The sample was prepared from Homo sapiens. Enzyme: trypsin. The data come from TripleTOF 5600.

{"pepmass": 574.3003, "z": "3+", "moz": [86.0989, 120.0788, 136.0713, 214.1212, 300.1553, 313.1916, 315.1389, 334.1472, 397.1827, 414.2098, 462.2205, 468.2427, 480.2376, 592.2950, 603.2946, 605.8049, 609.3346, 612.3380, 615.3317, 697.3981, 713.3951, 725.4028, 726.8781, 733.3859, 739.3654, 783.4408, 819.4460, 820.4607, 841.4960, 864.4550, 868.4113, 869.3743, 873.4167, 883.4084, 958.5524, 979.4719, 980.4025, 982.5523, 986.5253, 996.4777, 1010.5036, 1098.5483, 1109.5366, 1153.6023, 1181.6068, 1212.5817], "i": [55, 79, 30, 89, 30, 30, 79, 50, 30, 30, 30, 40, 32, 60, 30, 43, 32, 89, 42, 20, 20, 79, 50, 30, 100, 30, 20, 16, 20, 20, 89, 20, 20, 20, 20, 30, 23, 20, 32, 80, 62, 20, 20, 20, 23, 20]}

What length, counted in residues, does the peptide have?
Number of residues: 14.

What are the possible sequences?
VNVVEALQEFWQMK
Probability: 0.99

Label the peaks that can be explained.
y4 = 592.2950, y5 = 739.3654, y6 = 868.4113, y7 = 996.4777, y8 = 1109.5366, b2 = 214.1212, b3 = 313.1916, b6 = 612.3380, FWQ internal = 462.2205, Imm-L/I = 86.0989, Imm-F = 120.0788

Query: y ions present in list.
y4, y5, y6, y7 and y8.